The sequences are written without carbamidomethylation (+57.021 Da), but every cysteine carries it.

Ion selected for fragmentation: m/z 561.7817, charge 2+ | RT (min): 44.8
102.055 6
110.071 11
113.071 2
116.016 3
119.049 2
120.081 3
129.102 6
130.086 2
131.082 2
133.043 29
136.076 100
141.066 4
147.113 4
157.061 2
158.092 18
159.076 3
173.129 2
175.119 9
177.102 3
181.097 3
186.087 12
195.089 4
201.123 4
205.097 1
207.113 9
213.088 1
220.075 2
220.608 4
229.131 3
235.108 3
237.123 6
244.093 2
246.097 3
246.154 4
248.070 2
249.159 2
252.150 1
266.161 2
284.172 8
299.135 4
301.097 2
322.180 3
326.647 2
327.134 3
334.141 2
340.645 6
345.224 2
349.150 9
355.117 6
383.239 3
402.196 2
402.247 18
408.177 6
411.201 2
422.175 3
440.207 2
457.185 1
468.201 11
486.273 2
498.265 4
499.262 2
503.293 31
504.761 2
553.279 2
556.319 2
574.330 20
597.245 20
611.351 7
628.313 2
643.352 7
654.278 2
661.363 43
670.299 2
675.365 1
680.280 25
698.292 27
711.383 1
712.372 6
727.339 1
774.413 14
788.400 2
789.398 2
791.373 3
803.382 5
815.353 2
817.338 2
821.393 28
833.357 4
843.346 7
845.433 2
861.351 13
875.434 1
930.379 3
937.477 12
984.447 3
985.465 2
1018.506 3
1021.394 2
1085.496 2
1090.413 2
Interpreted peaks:
- y1+, 147.113
- y2+, 284.172
- y3+, 383.239
- y4+, 498.265
- y5+, 611.351
- y6+, 774.413
- y7+, 937.477
- y8++, 504.761
- b2+, 186.087
- b3+, 349.150
- y1-H2O+, 129.102
- y1-NH3+, 130.086
- y2-H2O+, 266.161
- a2+, 158.092
- Imm-H, 110.071
- Imm-Y, 136.076
First choice: NAYYIDVHK
Chance of being right: 99%
Molecular formula: C52H75N13O15
Precursor mass error: -1.5 ppm
Intensity explained: 31%
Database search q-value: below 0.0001
Order taken from the database: none
Further peaks fit a co-eluting peptide: HGCLETYCSATGVAR/3 at m/z 561.25, with y1+ 175.119, b2+ 195.089, y2+ 246.154, y3+ 345.224, b3+ 355.117, y4+ 402.247, b4+ 468.201, y5+ 503.293, y6+ 574.330, b5+ 597.245, y7+ 661.363, b6+ 698.292, y8+ 821.393, b7+ 861.351

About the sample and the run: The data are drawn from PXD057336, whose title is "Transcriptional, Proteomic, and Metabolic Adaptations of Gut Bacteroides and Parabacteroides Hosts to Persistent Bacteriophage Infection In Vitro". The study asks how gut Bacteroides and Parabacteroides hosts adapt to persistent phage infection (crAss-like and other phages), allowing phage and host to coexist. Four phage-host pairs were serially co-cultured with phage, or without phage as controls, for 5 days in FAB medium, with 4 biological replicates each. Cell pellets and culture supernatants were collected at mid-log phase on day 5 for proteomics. Protease used: trypsin. Tandem mass spectra were obtained on Orbitrap Exploris 480 by means of HCD fragmentation.